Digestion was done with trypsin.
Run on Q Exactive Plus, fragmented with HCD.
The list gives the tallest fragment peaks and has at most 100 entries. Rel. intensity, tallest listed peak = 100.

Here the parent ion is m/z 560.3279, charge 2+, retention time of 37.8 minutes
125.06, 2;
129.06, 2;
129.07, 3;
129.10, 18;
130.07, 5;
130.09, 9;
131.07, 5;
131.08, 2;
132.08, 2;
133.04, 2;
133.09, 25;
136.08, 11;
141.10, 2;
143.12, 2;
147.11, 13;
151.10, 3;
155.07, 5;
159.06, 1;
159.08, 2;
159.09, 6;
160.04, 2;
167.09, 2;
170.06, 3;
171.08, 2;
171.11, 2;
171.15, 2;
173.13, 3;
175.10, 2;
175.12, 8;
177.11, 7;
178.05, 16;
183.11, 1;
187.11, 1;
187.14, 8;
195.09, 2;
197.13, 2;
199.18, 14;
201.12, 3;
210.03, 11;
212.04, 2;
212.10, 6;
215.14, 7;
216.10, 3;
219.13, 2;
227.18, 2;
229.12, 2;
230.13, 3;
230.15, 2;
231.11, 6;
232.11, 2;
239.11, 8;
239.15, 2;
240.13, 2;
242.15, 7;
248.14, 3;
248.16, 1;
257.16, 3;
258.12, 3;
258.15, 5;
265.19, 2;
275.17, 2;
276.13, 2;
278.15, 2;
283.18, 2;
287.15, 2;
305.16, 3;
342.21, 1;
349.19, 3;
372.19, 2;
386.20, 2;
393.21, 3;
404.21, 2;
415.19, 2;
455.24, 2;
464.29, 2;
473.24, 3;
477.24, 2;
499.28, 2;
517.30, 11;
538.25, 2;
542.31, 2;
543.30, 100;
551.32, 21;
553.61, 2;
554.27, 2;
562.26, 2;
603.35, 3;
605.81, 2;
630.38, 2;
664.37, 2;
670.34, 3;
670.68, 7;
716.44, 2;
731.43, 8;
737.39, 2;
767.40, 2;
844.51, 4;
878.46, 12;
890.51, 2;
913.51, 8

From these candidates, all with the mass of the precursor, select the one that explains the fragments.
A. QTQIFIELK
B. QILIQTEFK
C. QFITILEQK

C
The counts of b and y ions that match are 1 for A, 2 for B and 10 for C.

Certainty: 90%
Assigned peaks:
precursor-H2O^2 551.32
y1-H2O 129.10
y1 147.11
y4 517.30
y1-NH3 130.09
y6 731.43
y2-NH3 258.15
y7 844.51
a2 248.14
y2-H2O 257.16
b2-H2O 258.12
b4-NH3 473.24
b5 603.35
y2 275.17
b6 716.44
y3 404.21
y3-H2O 386.20
y5 630.38
b2 276.13
b3-NH3 372.19